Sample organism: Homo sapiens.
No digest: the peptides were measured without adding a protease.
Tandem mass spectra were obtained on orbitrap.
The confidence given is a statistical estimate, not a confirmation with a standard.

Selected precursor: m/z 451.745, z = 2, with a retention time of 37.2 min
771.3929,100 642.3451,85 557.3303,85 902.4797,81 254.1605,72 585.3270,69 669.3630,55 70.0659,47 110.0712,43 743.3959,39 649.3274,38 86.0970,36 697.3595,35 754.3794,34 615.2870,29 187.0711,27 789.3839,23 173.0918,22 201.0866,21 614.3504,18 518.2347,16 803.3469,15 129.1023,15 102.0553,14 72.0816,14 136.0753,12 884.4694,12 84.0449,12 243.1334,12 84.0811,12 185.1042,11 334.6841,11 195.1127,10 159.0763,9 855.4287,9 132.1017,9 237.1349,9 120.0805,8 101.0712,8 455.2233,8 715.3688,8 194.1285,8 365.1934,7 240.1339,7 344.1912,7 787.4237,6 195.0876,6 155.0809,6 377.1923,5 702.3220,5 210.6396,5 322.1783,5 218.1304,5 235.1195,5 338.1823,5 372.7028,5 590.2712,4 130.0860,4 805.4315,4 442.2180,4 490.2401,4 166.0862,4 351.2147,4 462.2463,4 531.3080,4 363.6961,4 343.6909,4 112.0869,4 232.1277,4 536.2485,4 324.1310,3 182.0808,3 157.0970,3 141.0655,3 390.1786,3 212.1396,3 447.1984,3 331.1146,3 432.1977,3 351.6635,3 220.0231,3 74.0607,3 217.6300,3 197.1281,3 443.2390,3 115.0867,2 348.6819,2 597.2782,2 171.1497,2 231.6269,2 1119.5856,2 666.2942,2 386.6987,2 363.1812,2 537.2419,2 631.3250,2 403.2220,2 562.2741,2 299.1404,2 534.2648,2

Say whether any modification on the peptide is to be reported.
The answer is no.

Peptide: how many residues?
Residues: 8.

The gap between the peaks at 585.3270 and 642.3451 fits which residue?
Gap of 57.0181 observed, consistent with residue mass 57.0215 for glycine (G).

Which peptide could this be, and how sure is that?
1) PRPPHGEL (99%)

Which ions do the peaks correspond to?
* 70.07 = immonium P
* 84.04 = immonium E-H2O
* 86.10 = immonium L/I
* 102.06 = immonium E
* 110.07 = immonium H
* 112.09 = immonium R-NH3
* 132.10 = y1
* 237.13 = b2-NH3
* 243.13 = y2-H2O
* 254.16 = b2
* 324.13 = internal HGE
* 351.21 = b3
* 377.19 = b7-H2O++
* 403.22 = y7++
* 443.24 = precursor-NH3++
* 455.22 = y4
* 518.23 = internal PPHGE
* 534.26 = y5-H2O
* 557.33 = a5
* 585.33 = b5
* 614.35 = a6
* 631.33 = y6-H2O
* 642.35 = b6
* 649.33 = y6
* 743.40 = a7
* 771.39 = b7
* 787.42 = y7-H2O
* 805.43 = y7
* 902.48 = precursor

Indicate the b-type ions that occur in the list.
b2, b3, b5, b6 and b7.

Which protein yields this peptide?
Thymidylate synthase (TYMS, P04818), residues 24 to 31.

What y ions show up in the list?
y1, y4, y6 and y7.